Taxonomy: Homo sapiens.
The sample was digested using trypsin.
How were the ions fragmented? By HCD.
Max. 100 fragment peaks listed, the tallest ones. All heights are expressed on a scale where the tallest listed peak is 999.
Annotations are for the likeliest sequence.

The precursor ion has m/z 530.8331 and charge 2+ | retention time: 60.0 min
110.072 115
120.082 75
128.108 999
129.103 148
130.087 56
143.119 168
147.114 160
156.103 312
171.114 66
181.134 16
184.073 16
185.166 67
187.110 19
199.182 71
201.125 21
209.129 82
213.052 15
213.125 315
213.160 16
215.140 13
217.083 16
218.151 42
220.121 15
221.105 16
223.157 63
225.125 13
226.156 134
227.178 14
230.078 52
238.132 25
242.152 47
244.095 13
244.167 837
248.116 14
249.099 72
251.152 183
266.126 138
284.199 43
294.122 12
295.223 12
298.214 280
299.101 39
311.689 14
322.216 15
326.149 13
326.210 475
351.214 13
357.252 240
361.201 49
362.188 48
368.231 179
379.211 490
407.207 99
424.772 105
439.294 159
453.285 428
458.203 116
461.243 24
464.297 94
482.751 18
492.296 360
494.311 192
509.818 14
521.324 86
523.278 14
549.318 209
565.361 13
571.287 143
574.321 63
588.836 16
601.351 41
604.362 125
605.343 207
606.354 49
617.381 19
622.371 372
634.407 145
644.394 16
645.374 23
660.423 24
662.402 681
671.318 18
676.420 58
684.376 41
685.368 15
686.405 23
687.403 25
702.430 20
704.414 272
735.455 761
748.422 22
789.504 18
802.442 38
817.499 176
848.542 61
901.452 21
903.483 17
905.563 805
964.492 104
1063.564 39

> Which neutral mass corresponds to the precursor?
From (m/z − 1.00728) × 2 we get 1059.652 Da.

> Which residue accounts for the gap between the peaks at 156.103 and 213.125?
Gap: 57.022 | Match: glycine (G) | Residue mass: 57.021

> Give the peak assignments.
y1 +K at 147.114 | y2 +P at 244.167 | y3 +L at 357.252 | y4 +H at 494.311 | y5 +Q at 622.371 | y5²⁺ at 311.689 | y6 +I at 735.455 | y6²⁺ at 368.231 | y7 +L at 848.542 | y7²⁺ at 424.772 | y8 +G at 905.563 | y8²⁺ at 453.285 | b1 +[Acetyl]-I at 156.103 | b2 +G at 213.125 | b3 +L at 326.210 | b4 +I at 439.294 | b6 +QH at 704.414 | b7 +L at 817.499 | y1-H2O at 129.103 | y1-NH3 at 130.087 | y2-H2O at 226.156 | y5-NH3 at 605.343 | b6-H2O at 686.405 | a1 at 128.108 | a3 at 298.214 | a6 at 676.420 | a7 at 789.504 | int(GL-CO) at 143.119 | int(GL) at 171.114 | int(LI-CO) at 199.182 | int(HL-CO) at 223.157 | int(LI) at 227.178 | int(QH-CO) at 238.132 | int(IQ) at 242.152 | int(HL) at 251.152 | int(QH) at 266.126 | int(GLI) at 284.199 | int(IQH) at 379.211 | int(LIQH) at 492.296 | imm(H) at 110.072

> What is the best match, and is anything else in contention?
#1 [Acetyl]-IGLIQHLPK 99%